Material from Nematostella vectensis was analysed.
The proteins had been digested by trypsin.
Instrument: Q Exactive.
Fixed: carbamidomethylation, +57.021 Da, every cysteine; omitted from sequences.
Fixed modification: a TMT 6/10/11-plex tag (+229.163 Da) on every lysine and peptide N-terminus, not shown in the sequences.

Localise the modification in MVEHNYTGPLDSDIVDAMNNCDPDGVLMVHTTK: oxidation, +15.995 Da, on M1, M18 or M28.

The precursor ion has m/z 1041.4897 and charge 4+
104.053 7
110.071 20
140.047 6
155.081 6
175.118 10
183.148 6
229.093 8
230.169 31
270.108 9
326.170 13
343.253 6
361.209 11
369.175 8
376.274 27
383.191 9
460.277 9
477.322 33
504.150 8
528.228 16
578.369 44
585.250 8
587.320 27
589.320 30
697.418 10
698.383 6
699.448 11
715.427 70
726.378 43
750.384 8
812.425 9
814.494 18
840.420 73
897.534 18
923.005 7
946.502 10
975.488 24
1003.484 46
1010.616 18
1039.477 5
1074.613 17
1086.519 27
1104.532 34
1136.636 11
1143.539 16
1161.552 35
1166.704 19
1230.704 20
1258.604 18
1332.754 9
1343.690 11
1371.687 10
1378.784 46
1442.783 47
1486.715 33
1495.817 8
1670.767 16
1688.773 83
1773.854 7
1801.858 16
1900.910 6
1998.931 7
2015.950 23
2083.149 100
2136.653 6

Site assignment: M28 (MVEHNYTGPLDSDIVDAMNNCDPDGVLM[Oxidation]VHTTK). Modification at M28 explains y7 at 1074.613, y9 at 1230.704 and y11 at 1442.783; modification at M18 does not. A fit to b5 at 840.420, y11 at 1442.783 and b13 at 1688.773 is obtained with M28 and not with M1.

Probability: 0.90
Matched peaks: 104.053 = imm. M; 110.071 = imm. H; 155.081 = internal GP; 229.093 = internal NN; 230.169 = tag ion; 270.108 = internal PDG; 326.170 = internal PLD; 361.209 = b1; 369.175 = internal PDGV; 376.274 = y1; 383.191 = internal GPLD; 460.277 = b2; 477.322 = y2; 504.150 = internal NNCD; 528.228 = internal PLDSD; 578.369 = y3; 589.320 = b3; 697.418 = y4-H2O; 698.383 = a4; 715.427 = y4; 726.378 = b4; 812.425 = a5; 814.494 = y5; 840.420 = b5; 897.534 = y6-CH4SO; 975.488 = a6; 1003.484 = b6; 1010.616 = y7-CH4SO; 1074.613 = y7; 1086.519 = b7-H2O; 1104.532 = b7; 1143.539 = b8-H2O; 1161.552 = b8; 1166.704 = y9-CH4SO; 1230.704 = y9; 1258.604 = b9; 1343.690 = a10; 1371.687 = b10; 1378.784 = y11-CH4SO; 1442.783 = y11; 1486.715 = b11; 1670.767 = b13-H2O; 1688.773 = b13; 1773.854 = a14; 1801.858 = b14; 1900.910 = b15; 1998.931 = b16-NH3; 2015.950 = b16